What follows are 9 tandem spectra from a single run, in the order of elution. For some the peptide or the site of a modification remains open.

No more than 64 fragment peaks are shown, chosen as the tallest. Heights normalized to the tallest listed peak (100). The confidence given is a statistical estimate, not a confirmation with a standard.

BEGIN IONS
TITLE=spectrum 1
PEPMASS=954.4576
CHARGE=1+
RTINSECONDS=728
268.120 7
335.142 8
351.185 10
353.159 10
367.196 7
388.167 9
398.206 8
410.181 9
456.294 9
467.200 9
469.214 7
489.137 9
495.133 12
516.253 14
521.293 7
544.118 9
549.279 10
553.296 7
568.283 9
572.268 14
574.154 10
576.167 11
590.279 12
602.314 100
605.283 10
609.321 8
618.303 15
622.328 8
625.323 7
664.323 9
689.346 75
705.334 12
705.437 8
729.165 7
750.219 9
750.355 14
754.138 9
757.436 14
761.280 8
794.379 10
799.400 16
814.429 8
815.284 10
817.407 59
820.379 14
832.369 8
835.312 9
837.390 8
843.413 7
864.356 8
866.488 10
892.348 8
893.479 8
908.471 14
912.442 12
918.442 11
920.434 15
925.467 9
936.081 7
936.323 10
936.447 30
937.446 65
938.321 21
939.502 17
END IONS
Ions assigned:
m/z 353.159: b3
m/z 398.206: internal PVSN
m/z 549.279: b5
m/z 602.314: y6
m/z 618.303: b6-H2O
m/z 689.346: y7
m/z 750.355: b7
m/z 799.400: y8-H2O
m/z 817.407: y8
m/z 837.390: b8
m/z 936.447: parent-H2O
m/z 937.446: parent-NH3
Candidates, best first:
1. HQSPVSNSV, 90%
Formula: C39H63N13O15
Mass error: -6.6 ppm
Share of listed intensity explained: 44%
Measured neutral mass: 953.450 Da

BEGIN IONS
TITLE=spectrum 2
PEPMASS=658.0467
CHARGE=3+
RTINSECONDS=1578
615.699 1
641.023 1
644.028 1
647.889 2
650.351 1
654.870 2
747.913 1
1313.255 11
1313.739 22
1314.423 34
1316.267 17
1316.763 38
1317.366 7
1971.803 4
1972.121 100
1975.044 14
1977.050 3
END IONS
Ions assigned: none
Candidates, best first: none found
Measured neutral mass: 1971.118 Da

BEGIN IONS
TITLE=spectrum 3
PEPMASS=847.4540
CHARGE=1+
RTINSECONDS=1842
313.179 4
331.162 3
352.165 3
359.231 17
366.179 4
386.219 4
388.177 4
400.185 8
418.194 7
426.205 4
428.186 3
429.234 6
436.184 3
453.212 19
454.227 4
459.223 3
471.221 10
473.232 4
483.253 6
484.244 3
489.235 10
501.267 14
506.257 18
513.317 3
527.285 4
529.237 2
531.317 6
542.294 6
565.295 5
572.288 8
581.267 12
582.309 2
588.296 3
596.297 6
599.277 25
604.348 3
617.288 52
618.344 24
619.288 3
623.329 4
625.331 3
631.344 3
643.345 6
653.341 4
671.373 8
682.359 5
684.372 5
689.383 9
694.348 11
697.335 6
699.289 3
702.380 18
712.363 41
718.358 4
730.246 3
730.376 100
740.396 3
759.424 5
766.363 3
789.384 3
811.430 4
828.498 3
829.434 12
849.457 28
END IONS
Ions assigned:
m/z 331.162: internal AAST
m/z 359.231: y3
m/z 400.185: b5-H2O
m/z 418.194: b5
m/z 471.221: b6-H2O
m/z 489.235: b6
m/z 531.317: y5
m/z 599.277: b7-H2O
m/z 617.288: b7
m/z 618.344: y6
m/z 671.373: y7-H2O
m/z 689.383: y7
m/z 702.380: a8
m/z 712.363: b8-H2O
m/z 730.376: b8
m/z 829.434: parent-H2O
Candidates, best first:
1. SAASTAQLV, 98%
Formula: C35H62N10O14
Mass error: +2.4 ppm
Share of listed intensity explained: 57%
Measured neutral mass: 846.447 Da

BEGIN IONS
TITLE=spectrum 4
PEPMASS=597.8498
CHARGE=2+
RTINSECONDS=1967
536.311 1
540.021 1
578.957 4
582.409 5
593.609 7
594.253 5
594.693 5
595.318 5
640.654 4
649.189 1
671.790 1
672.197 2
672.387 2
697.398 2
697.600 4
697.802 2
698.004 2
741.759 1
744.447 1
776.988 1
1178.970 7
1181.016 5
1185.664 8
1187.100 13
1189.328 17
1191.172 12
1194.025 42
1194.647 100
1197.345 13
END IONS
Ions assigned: none
Candidates, best first: no peptide assigned
Measured neutral mass: 1193.685 Da

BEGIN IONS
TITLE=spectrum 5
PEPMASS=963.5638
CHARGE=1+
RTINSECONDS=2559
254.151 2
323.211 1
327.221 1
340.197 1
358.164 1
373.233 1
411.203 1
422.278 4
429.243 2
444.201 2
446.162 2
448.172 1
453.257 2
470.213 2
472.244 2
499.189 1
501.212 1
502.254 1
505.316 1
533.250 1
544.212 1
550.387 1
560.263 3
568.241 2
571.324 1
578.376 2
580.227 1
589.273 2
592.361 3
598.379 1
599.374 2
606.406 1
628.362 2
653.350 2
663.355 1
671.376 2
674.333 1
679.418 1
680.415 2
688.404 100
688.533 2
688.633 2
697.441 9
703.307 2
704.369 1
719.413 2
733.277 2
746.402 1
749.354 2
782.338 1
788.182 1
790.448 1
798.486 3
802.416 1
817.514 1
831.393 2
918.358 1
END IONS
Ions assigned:
m/z 323.211: internal KPP
m/z 373.233: b3
m/z 422.278: internal PPKV
m/z 453.257: b4-NH3
m/z 598.379: b5
m/z 671.376: y6-NH3
m/z 679.418: b6-H2O
m/z 680.415: b6-NH3
m/z 688.404: y6
m/z 697.441: b6
m/z 798.486: b7
Candidates, best first:
1. FKPPKVTF, 90%
Formula: C49H74N10O10
Mass error: -2.5 ppm
Share of listed intensity explained: 64%
Measured neutral mass: 962.557 Da

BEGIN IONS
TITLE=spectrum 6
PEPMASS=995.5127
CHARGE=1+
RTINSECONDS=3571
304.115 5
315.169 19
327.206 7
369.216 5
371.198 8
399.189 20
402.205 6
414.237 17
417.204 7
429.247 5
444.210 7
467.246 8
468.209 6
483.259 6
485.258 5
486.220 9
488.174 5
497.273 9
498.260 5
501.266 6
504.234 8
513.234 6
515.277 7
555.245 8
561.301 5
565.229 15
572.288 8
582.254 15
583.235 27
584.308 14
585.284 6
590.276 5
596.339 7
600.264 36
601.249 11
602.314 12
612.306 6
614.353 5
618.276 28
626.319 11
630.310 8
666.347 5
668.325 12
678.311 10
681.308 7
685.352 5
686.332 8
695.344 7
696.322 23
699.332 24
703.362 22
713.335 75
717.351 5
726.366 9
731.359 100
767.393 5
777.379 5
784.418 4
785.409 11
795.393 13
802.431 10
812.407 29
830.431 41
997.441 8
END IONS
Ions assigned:
m/z 304.115: b3
m/z 315.169: internal ISN
m/z 327.206: internal NLV
m/z 399.189: b4-H2O
m/z 402.205: internal SISN
m/z 414.237: internal SNLV
m/z 417.204: b4
m/z 486.220: b5-H2O
m/z 504.234: b5
m/z 561.301: y5-H2O
m/z 590.276: a6
m/z 600.264: b6-H2O
m/z 601.249: b6-NH3
m/z 618.276: b6
m/z 703.362: a7
m/z 731.359: b7
m/z 802.431: a8
m/z 830.431: b8
Candidates, best first:
1. ESSISNLVF, 95%
Formula: C44H70N10O16
Mass error: +8.3 ppm
Share of listed intensity explained: 42%
Measured neutral mass: 994.505 Da

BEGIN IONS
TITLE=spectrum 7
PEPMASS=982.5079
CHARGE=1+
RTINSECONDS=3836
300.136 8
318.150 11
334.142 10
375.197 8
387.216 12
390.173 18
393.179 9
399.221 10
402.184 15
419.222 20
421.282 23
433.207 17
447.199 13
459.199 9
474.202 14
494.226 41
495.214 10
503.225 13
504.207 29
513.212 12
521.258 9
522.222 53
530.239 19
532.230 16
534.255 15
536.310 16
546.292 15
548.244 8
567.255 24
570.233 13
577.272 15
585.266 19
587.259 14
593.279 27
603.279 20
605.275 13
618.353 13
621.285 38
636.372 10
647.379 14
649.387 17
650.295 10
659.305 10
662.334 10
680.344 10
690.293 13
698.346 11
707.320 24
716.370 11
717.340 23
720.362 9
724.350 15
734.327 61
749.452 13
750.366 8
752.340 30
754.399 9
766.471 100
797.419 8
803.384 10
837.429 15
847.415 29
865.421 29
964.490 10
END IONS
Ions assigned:
m/z 300.136: b4
m/z 390.173: internal QGGF
m/z 447.199: b5
m/z 530.239: b6-H2O
m/z 536.310: y5
m/z 548.244: b6
m/z 577.272: a7
m/z 587.259: b7-H2O
m/z 605.275: b7
m/z 724.350: a8
m/z 734.327: b8-H2O
m/z 752.340: b8
m/z 797.419: y8
m/z 837.429: a9
m/z 847.415: b9-H2O
m/z 865.421: b9
m/z 964.490: parent-H2O
Candidates, best first:
1. GQGGFTGFLV, 95%
Formula: C46H67N11O13
Mass error: +8.8 ppm
Share of listed intensity explained: 28%
Measured neutral mass: 981.501 Da

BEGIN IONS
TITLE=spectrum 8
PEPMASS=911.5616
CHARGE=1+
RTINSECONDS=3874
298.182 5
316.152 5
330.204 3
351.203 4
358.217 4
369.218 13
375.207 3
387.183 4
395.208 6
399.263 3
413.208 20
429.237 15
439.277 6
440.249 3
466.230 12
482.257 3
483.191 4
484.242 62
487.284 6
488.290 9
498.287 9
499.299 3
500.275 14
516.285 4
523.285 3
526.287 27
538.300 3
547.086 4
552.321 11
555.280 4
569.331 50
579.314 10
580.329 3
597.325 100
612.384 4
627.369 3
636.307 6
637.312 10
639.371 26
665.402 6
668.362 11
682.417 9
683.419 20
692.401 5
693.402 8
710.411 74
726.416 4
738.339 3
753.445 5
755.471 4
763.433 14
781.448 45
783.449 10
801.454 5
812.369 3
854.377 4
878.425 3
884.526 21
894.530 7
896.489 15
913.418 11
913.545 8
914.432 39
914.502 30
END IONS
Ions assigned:
m/z 298.182: internal SLP
m/z 369.218: internal ASLP
m/z 387.183: b4
m/z 482.257: b5-H2O
m/z 500.275: b5
m/z 569.331: a6
m/z 579.314: b6-H2O
m/z 597.325: b6
m/z 682.417: a7
m/z 692.401: b7-H2O
m/z 710.411: b7
m/z 753.445: a8
m/z 763.433: b8-H2O
m/z 781.448: b8
m/z 894.530: parent-NH3
Candidates, best first:
1. VEASLPIAL-[Amidated], 95%
Formula: C42H74N10O12
Mass error: +6.1 ppm
Share of listed intensity explained: 42%
Measured neutral mass: 910.554 Da

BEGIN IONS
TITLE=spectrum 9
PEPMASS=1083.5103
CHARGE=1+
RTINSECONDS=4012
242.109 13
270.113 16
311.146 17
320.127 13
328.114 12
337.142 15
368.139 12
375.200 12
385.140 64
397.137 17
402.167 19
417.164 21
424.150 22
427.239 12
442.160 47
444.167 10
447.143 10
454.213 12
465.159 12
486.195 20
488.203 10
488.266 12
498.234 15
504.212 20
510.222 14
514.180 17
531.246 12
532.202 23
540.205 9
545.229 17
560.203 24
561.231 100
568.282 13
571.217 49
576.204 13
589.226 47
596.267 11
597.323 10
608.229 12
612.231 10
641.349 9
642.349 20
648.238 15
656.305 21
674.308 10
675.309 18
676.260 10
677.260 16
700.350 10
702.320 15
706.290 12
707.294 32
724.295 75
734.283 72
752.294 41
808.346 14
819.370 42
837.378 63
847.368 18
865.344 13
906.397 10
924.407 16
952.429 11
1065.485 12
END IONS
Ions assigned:
m/z 242.109: a3
m/z 270.113: b3
m/z 320.127: internal DGF
m/z 328.114: internal PDD
m/z 385.140: b4
m/z 424.150: b5-H2O
m/z 442.160: b5
m/z 532.202: internal PDDGF
m/z 561.231: a6
m/z 571.217: b6-H2O
m/z 589.226: b6
m/z 642.349: y5
m/z 724.295: a7
m/z 734.283: b7-H2O
m/z 752.294: b7
m/z 837.378: a8
m/z 847.368: b8-H2O
m/z 865.344: b8
m/z 924.407: a9
m/z 952.429: b9
m/z 1065.485: parent-H2O
Candidates, best first:
1. GPDDGFYLSL, 98%
Formula: C50H70N10O17
Mass error: +10.1 ppm
Share of listed intensity explained: 54%
Measured neutral mass: 1082.503 Da

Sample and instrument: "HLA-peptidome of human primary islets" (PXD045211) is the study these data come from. The sample was prepared from Homo sapiens. The study asks how interferon-alpha changes the HLA class I peptide repertoire presented by pancreatic beta cells, relevant to type 1 diabetes. This dataset holds the validation arm: HLA-I-bound peptides eluted from untreated primary human islet preparations from two non-diabetic donors, each injected twice. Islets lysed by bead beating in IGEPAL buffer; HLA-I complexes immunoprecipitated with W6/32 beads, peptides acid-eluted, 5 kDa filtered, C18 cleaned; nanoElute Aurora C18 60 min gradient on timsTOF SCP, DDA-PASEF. Conditions of this sample: material: pancreatic islets; clinical group: non-diabetic donor; treatment: none (untreated); extract: HLA class I-bound peptides (W6/32 immunoprecipitation). Digestion enzyme: none used. Recorded on timsTOF SCP.